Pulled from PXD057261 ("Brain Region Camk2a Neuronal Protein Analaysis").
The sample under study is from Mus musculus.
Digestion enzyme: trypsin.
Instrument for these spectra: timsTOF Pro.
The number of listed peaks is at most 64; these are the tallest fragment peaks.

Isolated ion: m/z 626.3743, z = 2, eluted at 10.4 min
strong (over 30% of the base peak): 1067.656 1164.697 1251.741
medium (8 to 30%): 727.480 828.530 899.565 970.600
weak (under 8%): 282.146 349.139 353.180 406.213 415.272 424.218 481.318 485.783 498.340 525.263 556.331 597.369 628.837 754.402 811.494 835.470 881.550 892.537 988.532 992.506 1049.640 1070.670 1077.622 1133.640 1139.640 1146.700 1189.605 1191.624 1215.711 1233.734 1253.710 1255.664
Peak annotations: 498.340 is y4, 727.480 is y6, 828.530 is y7, 899.565 is y8, 970.600 is y9, 1067.656 is y10, 1164.697 is y11, 282.146 is b3, 353.180 is b4, 424.218 is b5, 525.263 is b6, 754.402 is b8, 1077.622 is b11, 481.318 is y4-NH3, 811.494 is y7-NH3, 881.550 is y8-H2O, 1049.640 is y10-H2O, 1146.700 is y11-H2O, 406.213 is b5-H2O, 1251.741 is p
Best match: SPPAATTKPLLR
Probability: 99%
Elemental formula: C56H98N16O16
Calculated mass: 1250.7347 Da
Precursor error: -0.5 ppm
Matched intensity: 88%
Backbone bonds with an ion: 8 of 11
Organism: Mus musculus
Precursor neutral mass: 1250.734 Da
Residues whose order the peaks leave open: T7-K8, P9-L11